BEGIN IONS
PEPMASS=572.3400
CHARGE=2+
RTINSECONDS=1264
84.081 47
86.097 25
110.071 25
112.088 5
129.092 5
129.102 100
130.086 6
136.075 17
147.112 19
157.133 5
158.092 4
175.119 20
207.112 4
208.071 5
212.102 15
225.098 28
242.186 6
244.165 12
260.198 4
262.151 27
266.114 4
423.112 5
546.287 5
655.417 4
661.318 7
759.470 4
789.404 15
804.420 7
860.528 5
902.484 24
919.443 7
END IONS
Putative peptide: KIIADLEVSR
Estimated confidence: 90%
Close rivals: nothing close
Calculated monoisotopic mass: 1142.6659 Da | Matched intensity: 37% | Cleavages seen: 4 of 9 | Neutral mass: 1142.665 Da | Order not fixed by the main ion series: K1-I2, A4-V8
Annotated peaks: {"K-NH3 immonium": 84.081, "L/I immonium": 86.097, "R-NH3 immonium": 112.088, "y1-NH3": 158.092, "y1": 175.119, "b2": 242.186, "y2": 262.151, "y7": 789.404, "y8": 902.484}

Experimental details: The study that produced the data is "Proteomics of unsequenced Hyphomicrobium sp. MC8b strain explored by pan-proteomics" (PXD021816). The origin of the sample is Hyphomicrobium sp. MC8b. Sample conditions: strain: MC8b; material: cells; medium: mineral minimal medium; time: exponential phase; genome: PRJEB40967. Digestion was done with trypsin. The spectra were recorded on Q Exactive HF.